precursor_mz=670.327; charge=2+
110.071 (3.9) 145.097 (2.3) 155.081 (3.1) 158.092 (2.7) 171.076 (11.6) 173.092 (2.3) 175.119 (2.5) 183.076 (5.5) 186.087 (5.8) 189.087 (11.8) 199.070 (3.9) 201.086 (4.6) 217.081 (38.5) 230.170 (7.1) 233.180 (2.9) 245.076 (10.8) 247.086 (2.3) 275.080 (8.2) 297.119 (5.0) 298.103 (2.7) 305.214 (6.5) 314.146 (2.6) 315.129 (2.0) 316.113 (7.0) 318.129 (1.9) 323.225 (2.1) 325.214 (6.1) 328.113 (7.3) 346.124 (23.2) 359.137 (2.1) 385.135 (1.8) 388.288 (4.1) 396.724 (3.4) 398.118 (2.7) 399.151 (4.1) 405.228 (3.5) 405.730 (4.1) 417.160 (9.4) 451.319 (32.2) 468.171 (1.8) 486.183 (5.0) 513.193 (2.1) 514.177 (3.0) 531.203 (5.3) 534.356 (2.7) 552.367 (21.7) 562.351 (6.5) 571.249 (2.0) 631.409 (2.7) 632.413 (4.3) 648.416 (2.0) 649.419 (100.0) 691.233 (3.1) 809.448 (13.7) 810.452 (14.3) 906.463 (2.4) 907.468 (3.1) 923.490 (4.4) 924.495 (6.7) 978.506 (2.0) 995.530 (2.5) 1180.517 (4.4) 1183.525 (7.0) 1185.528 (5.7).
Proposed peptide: TDEANC[Carbamidomethyl]PTK[TMTpro]
Posterior probability: 99%
PTMs: carbamidomethylation on C6 and a TMTpro tag on K9 | Elemental formula: C48[13C]7H91N13[15N]2O21S | Calculated monoisotopic mass: 1338.6410 Da | Backbone bonds with an ion: 7 of 8 | Protein match: Basement membrane-specific heparan sulfate proteoglycan core protein (HSPG2, P98160) | Residues: 354-362 | Taxon: Homo sapiens
Peak assignments: 158.092 is int(AN-CO) | 173.092 is int(EA-CO) | 183.076 is int(EA-H2O) | 186.087 is int(AN) | 189.087 is a2 | 199.070 is b2-H2O | 201.086 is int(EA) | 217.081 is b2 | 245.076 is int(DE) | 247.086 is int(NC[Carbamidomethyl]-CO) | 275.080 is int(NC[Carbamidomethyl]) | 297.119 is int(EAN-H2O) | 298.103 is int(DEA-H2O) | 305.214 is intact tag | 315.129 is int(EAN) | 316.113 is int(DEA) | 318.129 is a3 | 328.113 is b3-H2O | 346.124 is b3 | 359.137 is int(C[Carbamidomethyl]PT) | 399.151 is b4-H2O | 405.228 is y4²⁺ | 417.160 is b4 | 451.319 is y1 | 513.193 is b5-H2O | 514.177 is b5-NH3 | 531.203 is b5 | 534.356 is y2-H2O | 552.367 is y2 | 631.409 is y3-H2O | 649.419 is y3 | 691.233 is b6 | 809.448 is y4 | 810.452 is y4 iso1 | 906.463 is y5-NH3 | 923.490 is y5

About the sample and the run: The sample was sourced from Homo sapiens. The digestion used trypsin. Run on Orbitrap Exploris 480, fragmented with HCD.